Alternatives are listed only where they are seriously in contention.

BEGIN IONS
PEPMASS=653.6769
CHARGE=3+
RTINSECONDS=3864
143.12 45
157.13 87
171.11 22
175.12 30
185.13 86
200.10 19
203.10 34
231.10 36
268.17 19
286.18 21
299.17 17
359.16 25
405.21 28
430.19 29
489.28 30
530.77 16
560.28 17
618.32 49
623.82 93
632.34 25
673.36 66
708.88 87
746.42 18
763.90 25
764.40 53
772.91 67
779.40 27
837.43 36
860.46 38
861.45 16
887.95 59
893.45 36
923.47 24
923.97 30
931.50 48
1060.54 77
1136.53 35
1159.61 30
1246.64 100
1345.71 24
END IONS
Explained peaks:
m/z 157.13: a2
m/z 175.12: y1
m/z 185.13: b2
m/z 200.10: QA internal
m/z 203.10: TE-CO internal
m/z 231.10: TE internal
m/z 268.17: b3-H2O
m/z 286.18: b3
m/z 299.17: QAV internal
m/z 359.16: TEQ internal
m/z 430.19: ATEQ internal
m/z 489.28: y4
m/z 530.77: y9 2+
m/z 618.32: y5
m/z 623.82: y11 2+
m/z 673.36: y12 2+
m/z 708.88: y13 2+
m/z 746.42: y6
m/z 763.90: y14-H2O 2+
m/z 764.40: y14-NH3 2+
m/z 772.91: y14 2+
m/z 837.43: y15 2+
m/z 860.46: y7
m/z 887.95: y16 2+
m/z 923.47: y17 2+
m/z 923.97: y17 2+ isotope
m/z 931.50: y8
m/z 1060.54: y9
m/z 1159.61: y10
m/z 1246.64: y11
m/z 1345.71: y12
Likeliest peptide: LATEQAVSVEANKETNVR
P(correct): 99%
Could also be: -
PTMs: none; Mass error: +1.0 ppm; Cleavages seen: 15 of 17; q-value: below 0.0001; Precursor neutral mass: 1958.009 Da
Looks chimeric with: AVDQNFQVTER [z=2] - b2 171.11, y3 405.21, y5 632.34, y6 779.40, y7 893.45, y9 1136.53

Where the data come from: Biological source: Arabidopsis thaliana. Recorded for this sample: material: seedlings; time: 8 days growth, 6 h biotin labelling; medium: liquid medium; extract: streptavidin-purified biotinylated proteins, on-bead trypsin digest. Digestion: trypsin. Analysis was carried out on Q Exactive Plus.